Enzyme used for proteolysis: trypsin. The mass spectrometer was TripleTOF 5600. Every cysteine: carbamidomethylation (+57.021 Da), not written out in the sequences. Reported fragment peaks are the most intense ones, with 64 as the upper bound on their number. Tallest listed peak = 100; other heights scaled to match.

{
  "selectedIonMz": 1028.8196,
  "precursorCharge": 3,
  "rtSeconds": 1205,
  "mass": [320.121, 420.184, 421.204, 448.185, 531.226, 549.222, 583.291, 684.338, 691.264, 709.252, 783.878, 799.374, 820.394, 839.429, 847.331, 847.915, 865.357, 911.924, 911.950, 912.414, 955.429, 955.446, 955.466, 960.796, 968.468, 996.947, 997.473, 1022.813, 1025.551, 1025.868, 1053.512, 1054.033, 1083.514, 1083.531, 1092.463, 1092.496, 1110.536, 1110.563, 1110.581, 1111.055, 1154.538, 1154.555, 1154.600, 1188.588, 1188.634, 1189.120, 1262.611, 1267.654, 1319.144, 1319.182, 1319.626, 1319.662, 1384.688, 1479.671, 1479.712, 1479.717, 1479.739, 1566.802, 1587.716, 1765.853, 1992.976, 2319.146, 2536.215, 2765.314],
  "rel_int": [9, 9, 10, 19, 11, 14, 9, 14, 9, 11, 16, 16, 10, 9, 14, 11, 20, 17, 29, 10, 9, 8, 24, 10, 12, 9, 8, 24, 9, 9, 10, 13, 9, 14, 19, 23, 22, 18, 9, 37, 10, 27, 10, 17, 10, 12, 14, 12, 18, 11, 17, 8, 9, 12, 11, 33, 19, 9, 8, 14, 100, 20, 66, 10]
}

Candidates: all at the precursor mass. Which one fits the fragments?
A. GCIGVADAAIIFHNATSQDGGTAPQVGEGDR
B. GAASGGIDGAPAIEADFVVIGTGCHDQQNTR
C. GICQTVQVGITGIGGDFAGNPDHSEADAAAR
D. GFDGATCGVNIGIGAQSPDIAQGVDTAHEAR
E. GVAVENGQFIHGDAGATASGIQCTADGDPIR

Which one? D, GFDGATCGVNIGIGAQSPDIAQGVDTAHEAR. How many b and y ions does each candidate match? 1 for A, 0 for B, 0 for C, 28 for D and 0 for E.

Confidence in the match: confident
Interpreted peaks:
- 1992.976: y20+
- 2536.215: y25+
- 1111.055: y22++ iso1
- 1479.717: y14+
- 911.950: y18++
- 1154.555: y11+
- 1022.813: prec-H2O+++
- 955.466: y9+
- 865.357: b9+
- 2319.146: y23+
- 1092.463: b11+
- 448.185: b5+
- 1110.563: y22++
- 1319.144: y26++
- 1319.626: b14+
- 1188.588: y24++
- 783.878: y15++
- 799.374: y7+
- 549.222: b6+
- 1765.853: y17+
- 847.331: b9-H2O+
- 684.338: y6+
- 1267.654: y12+
- 968.468: y19++
- 709.252: b7+
- 847.915: y16++
- 531.226: b6-H2O+
- 2765.314: y28+
- 1053.512: y21++
- 1083.514: y10+
- 583.291: y5+
- 320.121: b3+
- 691.264: b7-H2O+
- 1587.716: b17-H2O+